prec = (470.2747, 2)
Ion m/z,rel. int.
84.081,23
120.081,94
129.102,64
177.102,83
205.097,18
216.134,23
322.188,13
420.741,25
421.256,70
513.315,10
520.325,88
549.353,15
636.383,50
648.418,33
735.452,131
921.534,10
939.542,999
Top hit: GFSKVFRV (99%)
Modified residues: none | Molecular formula: C45H70N12O10 | Theoretical neutral mass: 938.5338 Da | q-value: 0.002 | Taxon: Homo sapiens | Neutral mass: 938.535 Da
Ions assigned:
imm(K-NH3): 84.08
imm(F): 120.08
a2: 177.10
b2: 205.10
y3: 421.26
y4: 520.33
y5: 648.42
y6: 735.45
precursor: 939.54

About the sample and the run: Species sampled: Homo sapiens. Conditions of this sample: run type: fraction series; strain: SK-N-MC expressing HLA-A*02:01; material: cells; health: Ewing sarcoma; treatment: untreated; extract: HLA class I peptides (bb7.2 immunoprecipitation); fraction: 2. No protease digestion was performed before the peptides were measured. Source instrument: Orbitrap Fusion.